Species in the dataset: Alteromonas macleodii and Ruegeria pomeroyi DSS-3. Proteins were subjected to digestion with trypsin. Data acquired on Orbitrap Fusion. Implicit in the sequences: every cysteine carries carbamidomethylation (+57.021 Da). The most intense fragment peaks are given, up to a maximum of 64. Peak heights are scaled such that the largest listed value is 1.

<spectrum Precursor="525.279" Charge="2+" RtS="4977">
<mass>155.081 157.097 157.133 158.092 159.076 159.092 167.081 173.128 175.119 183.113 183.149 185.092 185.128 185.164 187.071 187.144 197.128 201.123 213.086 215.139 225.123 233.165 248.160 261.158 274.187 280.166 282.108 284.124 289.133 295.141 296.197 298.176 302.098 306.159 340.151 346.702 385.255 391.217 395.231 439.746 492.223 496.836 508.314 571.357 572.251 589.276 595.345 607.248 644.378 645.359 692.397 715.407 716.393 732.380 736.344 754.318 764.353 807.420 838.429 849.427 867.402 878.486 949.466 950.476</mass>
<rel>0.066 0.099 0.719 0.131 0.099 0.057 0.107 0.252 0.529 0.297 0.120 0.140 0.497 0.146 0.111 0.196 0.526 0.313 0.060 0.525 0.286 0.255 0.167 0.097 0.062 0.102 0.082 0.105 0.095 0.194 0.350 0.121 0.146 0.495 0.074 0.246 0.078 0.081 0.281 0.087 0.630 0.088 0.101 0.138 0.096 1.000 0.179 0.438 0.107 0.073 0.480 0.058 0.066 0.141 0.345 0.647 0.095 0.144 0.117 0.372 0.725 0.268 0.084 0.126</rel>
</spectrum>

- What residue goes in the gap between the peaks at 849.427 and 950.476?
  Measured gap 101.049 versus residue mass 101.048: a match to threonine (T).

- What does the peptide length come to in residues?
  A total of 9 residues.

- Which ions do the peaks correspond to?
  - y1-17, 158.09
- a2, 173.13
- y1, 175.12
- b2-18, 183.11
- b2, 201.12
- internal PGE, 284.12
- y2-17, 289.13
- y5^2+, 295.14
- b3-18, 296.20
- y2, 306.16
- y4, 492.22
- y5-17, 572.25
- y5, 589.28
- y6, 736.34
- y7, 849.43
- y8, 950.48

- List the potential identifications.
  1. VTLFPGEMR, probability 90%

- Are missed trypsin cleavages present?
  No missed sites.

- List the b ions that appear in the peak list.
  b2.